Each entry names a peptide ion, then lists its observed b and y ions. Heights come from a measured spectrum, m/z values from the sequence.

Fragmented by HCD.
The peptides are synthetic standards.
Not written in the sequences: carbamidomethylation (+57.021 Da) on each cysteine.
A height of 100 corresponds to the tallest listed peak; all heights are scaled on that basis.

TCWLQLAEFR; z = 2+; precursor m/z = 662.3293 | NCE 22
```
175.119 [7.2] y1
262.086 [100.0] b2
322.187 [18.2] y2
382.208 [0.4] y6 2+
448.165 [42.2] b3
451.230 [28.1] y3
522.267 [42.0] y4
531.790 [12.2] y8 2+
561.249 [22.9] b4
611.805 [15.2] y9 2+
635.351 [40.4] y5
689.308 [12.2] b5
763.410 [61.0] y6
802.392 [12.7] b6
873.429 [8.3] b7
876.494 [48.3] y7
1002.471 [5.3] b8
1062.573 [91.3] y8
1149.540 [1.6] b9
1222.604 [0.5] y9
```

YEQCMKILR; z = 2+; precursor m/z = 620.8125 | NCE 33
```
175.119 [50.3] y1
288.203 [32.2] y2
293.113 [40.6] b2
401.287 [31.7] y3
410.730 [7.4] y6 2+
421.172 [15.3] b3
474.760 [45.7] y7 2+
529.382 [36.5] y4
539.281 [45.3] y8 2+
581.202 [5.5] b4
660.423 [43.9] y5
712.243 [3.1] b5
820.453 [86.7] y6
948.512 [100.0] y7
953.422 [8.9] b7
1066.506 [4.4] b8
1077.554 [20.6] y8
```

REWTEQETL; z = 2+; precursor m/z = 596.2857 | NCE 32
```
132.102 [24.9] y1
233.150 [52.9] y2
286.151 [7.5] b2
351.664 [3.0] b5 2+
362.192 [1.8] y3
415.693 [2.5] b6 2+
472.230 [20.4] b3
480.215 [5.0] b7 2+
530.738 [3.5] b8 2+
573.278 [35.4] b4
702.321 [91.5] b5
720.341 [2.3] y6
830.379 [80.2] b6
959.422 [100.0] b7
1060.469 [16.2] b8
```

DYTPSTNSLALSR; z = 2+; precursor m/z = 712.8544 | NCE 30
```
175.119 [2.7] y1
262.151 [3.9] y2
279.098 [29.9] b2
375.235 [4.2] y3
380.145 [11.3] b3
446.272 [7.1] y4
523.285 [100.0] y10 2+
559.356 [5.0] y5
573.809 [22.6] y11 2+
646.388 [7.9] y6
655.341 [0.8] y12 2+
760.431 [13.4] y7
861.479 [17.7] y8
948.511 [20.3] y9
1045.564 [91.7] y10
1146.611 [5.7] y11
```

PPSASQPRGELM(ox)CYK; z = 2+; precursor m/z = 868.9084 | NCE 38
```
147.113 [76.2] y1
195.113 [50.9] b2
282.145 [71.2] b3
310.176 [100.0] y2
353.182 [37.9] b4
440.214 [13.3] b5
470.207 [46.1] y3
568.273 [15.1] b6
634.309 [19.4] b12 2+
820.382 [17.3] y14 2+
1007.490 [13.8] b10
```

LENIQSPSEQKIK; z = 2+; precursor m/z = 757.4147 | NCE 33
```
147.113 [10.1] y1
243.134 [51.7] b2
260.197 [7.5] y2
357.177 [100.0] b3
388.292 [10.6] y3
415.243 [1.6] y7 2+
458.759 [1.0] y8 2+
470.261 [18.4] b4
516.350 [10.6] y4
522.788 [1.4] y9 2+
579.330 [4.7] y10 2+
598.320 [3.8] b5
636.351 [17.5] y11 2+
645.393 [4.5] y5
684.362 [1.7] b12 2+
685.352 [4.3] b6
700.873 [5.9] y12 2+
732.425 [5.9] y6
829.478 [79.9] y7
916.510 [88.0] y8
1044.568 [46.6] y9
1157.652 [19.0] y10
1271.695 [15.5] y11
1367.717 [1.6] b12
```

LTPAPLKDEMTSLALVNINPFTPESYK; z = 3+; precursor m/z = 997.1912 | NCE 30
```
147.113 [11.2] y1
199.108 [4.7] y3 2+
215.139 [20.4] b2
310.176 [8.3] y2
383.229 [8.1] b4
397.208 [10.6] y3
484.740 [4.0] y8 2+
526.251 [4.6] y4
599.313 [3.5] b11 2+
623.304 [100.0] y5
642.829 [9.7] b12 2+
655.325 [3.3] y11 2+
699.371 [4.6] b13 2+
724.351 [21.5] y6
734.889 [16.4] b14 2+
791.431 [8.9] b15 2+
871.420 [8.5] y7
968.472 [65.4] y8
1082.515 [46.7] y9
1096.571 [6.3] b10
1195.599 [10.1] y10
1197.618 [6.9] b11
1255.646 [9.3] y22 2+
1284.650 [7.4] b12
1309.642 [23.4] y11
1339.691 [4.7] y24 2+
1408.711 [9.6] y12
1468.772 [7.1] b14
```

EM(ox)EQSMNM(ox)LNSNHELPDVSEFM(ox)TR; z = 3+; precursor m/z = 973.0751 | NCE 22
```
175.119 [6.8] y1
277.085 [40.7] b2
406.128 [15.0] b3
534.186 [15.0] b4
549.250 [60.6] y9 2+
570.270 [6.7] y4
605.792 [4.9] y10 2+
621.218 [5.3] b5
699.313 [6.8] y5
738.843 [5.4] y12 2+
786.345 [29.9] y6
795.865 [6.6] y13 2+
839.380 [28.4] y14 2+
854.324 [6.7] b14 2+
885.413 [15.2] y7
896.402 [36.2] y15 2+
910.866 [15.7] b15 2+
952.944 [18.9] y16 2+
1026.462 [15.2] y17 2+
1083.483 [46.0] y18 2+
1097.493 [100.0] y9
1149.003 [23.5] y19 2+
1192.519 [57.6] y20 2+
1210.577 [7.9] y10
1256.549 [8.6] y21 2+
1321.070 [17.5] y22 2+
```